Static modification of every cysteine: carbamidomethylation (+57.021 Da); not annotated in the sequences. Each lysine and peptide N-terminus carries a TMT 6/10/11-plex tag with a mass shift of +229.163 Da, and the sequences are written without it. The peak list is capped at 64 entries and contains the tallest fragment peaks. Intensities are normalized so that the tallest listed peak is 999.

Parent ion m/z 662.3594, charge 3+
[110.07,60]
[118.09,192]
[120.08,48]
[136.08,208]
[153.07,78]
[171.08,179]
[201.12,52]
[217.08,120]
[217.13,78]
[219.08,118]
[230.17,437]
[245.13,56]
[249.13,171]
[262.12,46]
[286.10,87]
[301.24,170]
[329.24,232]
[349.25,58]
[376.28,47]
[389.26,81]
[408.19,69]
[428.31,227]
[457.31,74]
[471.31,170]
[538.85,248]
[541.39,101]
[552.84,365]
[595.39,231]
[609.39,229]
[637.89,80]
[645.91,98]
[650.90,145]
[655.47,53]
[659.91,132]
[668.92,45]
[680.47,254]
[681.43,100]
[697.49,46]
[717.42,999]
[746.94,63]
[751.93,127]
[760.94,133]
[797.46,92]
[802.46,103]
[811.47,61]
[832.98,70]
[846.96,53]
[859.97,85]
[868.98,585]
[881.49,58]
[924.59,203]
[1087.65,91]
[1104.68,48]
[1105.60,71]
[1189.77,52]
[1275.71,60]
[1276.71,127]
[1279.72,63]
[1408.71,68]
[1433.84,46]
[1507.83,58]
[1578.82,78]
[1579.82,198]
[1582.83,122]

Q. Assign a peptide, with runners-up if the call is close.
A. VVIRPFYLTN[Deamidated]STDMV, probability 99%

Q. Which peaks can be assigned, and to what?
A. 118.09 is y1, 249.13 is y2, 329.24 is b1, 428.31 is b2, 541.39 is b3, 697.49 is b4, 349.25 is b4++, 471.31 is b6++, 1104.68 is b7, 552.84 is b7++, 609.39 is b8++, 659.91 is b9++, 1433.84 is b10, 717.42 is b10++, 760.94 is b11++, 811.47 is b12++, 868.98 is b13++, 680.47 is b4-NH3, 389.26 is b5-NH3++, 924.59 is b6-NH3, 1087.65 is b7-NH3, 650.90 is b9-H2O++, 751.93 is b11-H2O++, 802.46 is b12-H2O++, 859.97 is b13-H2O++, 301.24 is a1, 217.08 is int. TN[Deamidated], 217.13 is int. PF-CO, 245.13 is int. PF, 408.19 is int. PFY, 120.08 is imm(F), 136.08 is imm(Y), 230.17 is cleaved tag

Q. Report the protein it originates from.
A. Galectin-3-binding protein (Lgals3bp, Q07797), residues 563 to 577.

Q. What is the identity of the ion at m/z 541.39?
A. The annotation at m/z 541.39 is b3, which stands for the first 3 residues (VVI), charge 1+.